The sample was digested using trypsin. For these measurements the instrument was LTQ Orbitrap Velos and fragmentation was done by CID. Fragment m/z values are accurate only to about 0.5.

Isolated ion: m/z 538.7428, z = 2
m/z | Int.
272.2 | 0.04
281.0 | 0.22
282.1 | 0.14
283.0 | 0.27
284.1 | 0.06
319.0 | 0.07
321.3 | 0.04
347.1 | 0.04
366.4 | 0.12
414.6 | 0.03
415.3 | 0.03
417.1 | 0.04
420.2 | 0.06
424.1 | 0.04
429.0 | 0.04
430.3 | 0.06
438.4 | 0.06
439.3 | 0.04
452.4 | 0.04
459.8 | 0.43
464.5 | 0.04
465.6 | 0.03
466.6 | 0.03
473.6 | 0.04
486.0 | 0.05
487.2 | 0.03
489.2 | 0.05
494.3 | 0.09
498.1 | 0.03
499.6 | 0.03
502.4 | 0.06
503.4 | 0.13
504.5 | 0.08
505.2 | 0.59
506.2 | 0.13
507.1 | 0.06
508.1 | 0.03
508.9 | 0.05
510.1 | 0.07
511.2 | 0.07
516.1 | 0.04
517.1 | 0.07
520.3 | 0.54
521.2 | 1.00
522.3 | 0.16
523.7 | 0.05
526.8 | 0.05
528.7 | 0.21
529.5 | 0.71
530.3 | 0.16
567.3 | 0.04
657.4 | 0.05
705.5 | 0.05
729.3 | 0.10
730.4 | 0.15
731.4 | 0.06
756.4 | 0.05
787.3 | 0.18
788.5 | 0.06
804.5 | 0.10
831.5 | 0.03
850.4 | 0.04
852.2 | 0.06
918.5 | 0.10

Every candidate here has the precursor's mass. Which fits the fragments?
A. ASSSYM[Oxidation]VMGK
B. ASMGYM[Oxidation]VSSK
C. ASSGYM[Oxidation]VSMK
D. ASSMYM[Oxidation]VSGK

ASMGYM[Oxidation]VSSK, listed as B.

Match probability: 99%
Annotation:
529.5 → prec-H2O^2+
459.8 → y8^2+
787.3 → y7
730.4 → y6
503.4 → y9^2+
918.5 → y8
494.3 → y9-H2O^2+
510.1 → b5
788.5 → y7 13C
731.4 → y6 13C
420.2 → y4
756.4 → b7
567.3 → y5
272.2 → b3-H2O
347.1 → b4
321.3 → y3